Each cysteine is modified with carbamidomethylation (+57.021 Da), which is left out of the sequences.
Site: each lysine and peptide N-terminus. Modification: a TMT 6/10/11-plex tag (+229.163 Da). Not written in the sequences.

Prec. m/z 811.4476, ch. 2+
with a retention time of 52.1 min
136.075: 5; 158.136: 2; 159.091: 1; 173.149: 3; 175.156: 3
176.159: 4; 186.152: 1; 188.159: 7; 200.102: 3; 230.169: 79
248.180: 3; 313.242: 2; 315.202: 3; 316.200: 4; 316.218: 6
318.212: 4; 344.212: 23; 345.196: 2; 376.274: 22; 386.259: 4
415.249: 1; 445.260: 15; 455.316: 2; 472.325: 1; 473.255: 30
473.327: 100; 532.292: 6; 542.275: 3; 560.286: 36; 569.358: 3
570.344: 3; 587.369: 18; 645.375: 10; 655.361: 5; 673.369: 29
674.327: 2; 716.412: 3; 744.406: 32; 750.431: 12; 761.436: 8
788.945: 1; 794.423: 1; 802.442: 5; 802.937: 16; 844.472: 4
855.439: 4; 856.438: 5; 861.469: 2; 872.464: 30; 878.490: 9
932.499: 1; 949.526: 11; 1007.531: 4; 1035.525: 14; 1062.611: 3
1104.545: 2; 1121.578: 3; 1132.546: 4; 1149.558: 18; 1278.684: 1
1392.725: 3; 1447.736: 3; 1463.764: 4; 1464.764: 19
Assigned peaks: 376.27 (y1 +K) | 473.33 (y2 +P) | 587.37 (y3 +N) | 750.43 (y4 +Y) | 878.49 (y5 +Q) | 949.53 (y6 +A) | 1062.61 (y7 +L) | 1278.68 (y9 +ES) | 344.21 (b1 +N) | 473.26 (b2 +E) | 560.29 (b3 +S) | 673.37 (b4 +L) | 744.41 (b5 +A) | 872.46 (b6 +Q) | 1035.53 (b7 +Y) | 455.32 (y2-18) | 569.36 (y3-18) | 570.34 (y3-17) | 861.47 (y5-17) | 932.50 (y6-17) | 542.28 (b3-18) | 655.36 (b4-18) | 855.44 (b6-17) | 1132.55 (b8-17) | 316.22 (a1) | 445.26 (a2) | 532.29 (a3) | 645.38 (a4) | 716.41 (a5) | 844.47 (a6) | 1007.53 (a7) | 802.44 (precursor-18(2+)) | 802.94 (precursor-17(2+)) | 200.10 (internal AQ) | 136.08 (immonium Y) | 230.17 (intact tag)
Shortlist: {"NESLAQYNPK": "99%"}
Mods: only the fixed ones
Chemical formula: C66[13C]8H118N16[15N]2O22
Monoisotopic mass: 1620.8877 Da
Intensity explained: 83%
Protein: Phosphatidylinositol 3-kinase regulatory subunit alpha (Pik3r1, P26450)
Location: 410-419
Organism: Mus musculus
Measured neutral mass: 1620.881 Da
Order taken from the database: none

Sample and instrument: The biological source of the sample is Mus musculus. Experimental condition: material: CD4+ T cell blasts; extract: streptavidin affinity purification; mixed: p110δ-AviTag vs control pull-down, unstimulated vs TCR-stimulated. Proteins were proteolysed with trypsin. These are HCD spectra acquired on Q Exactive Plus.